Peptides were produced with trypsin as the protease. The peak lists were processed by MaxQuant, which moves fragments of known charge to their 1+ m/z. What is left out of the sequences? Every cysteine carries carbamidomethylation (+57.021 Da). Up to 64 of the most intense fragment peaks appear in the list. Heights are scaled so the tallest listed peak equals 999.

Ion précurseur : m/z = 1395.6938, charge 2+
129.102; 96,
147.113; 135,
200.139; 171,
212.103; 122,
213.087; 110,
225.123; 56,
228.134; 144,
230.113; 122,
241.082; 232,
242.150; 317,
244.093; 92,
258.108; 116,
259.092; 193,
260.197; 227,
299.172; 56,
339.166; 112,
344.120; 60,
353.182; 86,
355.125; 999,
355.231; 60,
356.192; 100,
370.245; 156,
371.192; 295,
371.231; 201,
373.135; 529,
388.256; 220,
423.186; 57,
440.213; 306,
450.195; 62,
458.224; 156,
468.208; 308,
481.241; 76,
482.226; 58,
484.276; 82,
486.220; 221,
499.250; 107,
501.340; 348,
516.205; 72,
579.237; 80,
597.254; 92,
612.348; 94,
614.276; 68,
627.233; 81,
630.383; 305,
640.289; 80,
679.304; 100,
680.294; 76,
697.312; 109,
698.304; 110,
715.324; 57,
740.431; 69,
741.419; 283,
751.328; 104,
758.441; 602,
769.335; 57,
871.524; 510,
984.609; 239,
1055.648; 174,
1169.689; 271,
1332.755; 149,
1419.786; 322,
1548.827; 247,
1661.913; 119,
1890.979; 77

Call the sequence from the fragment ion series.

Precursor at m/z 1395.6938 and 2+, hence neutral mass 2789.373 Da.

The y-ion series, read from the C-terminus, with a start of 19.018 (water plus a proton):
y1 147.113: +128.095 = K
y2 260.197: +113.084 = L/I
y3 388.256: +128.059 = Q
y4 501.340: +113.084 = L/I
y5 630.383: +129.043 = E
y6 758.441: +128.058 = Q
y7 871.524: +113.083 = L/I
y8 984.609: +113.085 = L/I
y9 1055.648: +71.039 = A
y10 1169.689: +114.041 = N
y11 1332.755: +163.066 = Y
y12 1419.786: +87.031 = S
y13 1548.827: +129.041 = E
y14 1661.913: +113.086 = L/I
y16 1890.979: +229.066 = a mass that would fit D + N
Subtract the last y ion from the whole peptide (MH+): 899.40 = a stretch that the mass alone does not identify

Reading from the N-terminal end, the b series starts at a proton (1.007):
b2 259.092: +258.085 = maybe E + E
b3 373.135: +114.043 = N
b4 486.220: +113.085 = L/I
b5 614.276: +128.056 = Q
b6 715.324: +101.048 = T

Joining the ladders at b 715.324 and y 1890.979: 185.08 = a mass that would fit A + N, or G + Q

That gives <gap 258.085>NLQT<gap 185.08><gap 229.066>LESYNALLQELQLK; these steps do not settle the rest. I and L are not distinguished.

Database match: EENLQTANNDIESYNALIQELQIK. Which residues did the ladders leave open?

258.085 = EE (calculated 258.085)
185.08 = AN (calculated 185.080)
229.066 = ND (calculated 229.070)
Whole peptide: calculated 2789.372 Da, measured 2789.373.

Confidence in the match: very strong, 99%
Peak identities:
- b3-H2O, 355.125
- y6, 758.441
- b3, 373.135
- y7, 871.524
- y4, 501.340
- y12, 1419.786
- int(LQ), 242.150
- b4-H2O, 468.208
- y5, 630.383
- int(IQE), 371.192
- y6-NH3, 741.419
- y10, 1169.689
- y13, 1548.827
- y8, 984.609
- b2-H2O, 241.082
- y2, 260.197
- b4, 486.220
- y3, 388.256
- y3-NH3, 371.231
- b2, 259.092
- y9, 1055.648
- int(NL-CO), 200.139
- y3-H2O, 370.245
- a4, 458.224
- y11, 1332.755
- int(NL), 228.134
- y1, 147.113
- int(QT-H2O), 212.103
- int(QT), 230.113
- y14, 1661.913
- int(QE), 258.108
- b6-NH3, 698.304
- b6-H2O, 697.312
- int(QELQ), 499.250
- int(NLQ), 356.192
- y1-H2O, 129.102
- int(EN), 244.093
- b5-NH3, 597.254
- int(IQE-H2O), 353.182
- int(LIQE), 484.276
- y16, 1890.979
- y6-H2O, 740.431
- b5, 614.276
- int(NND), 344.120
- b6, 715.324
- b7-NH3, 769.335
- int(NAL), 299.172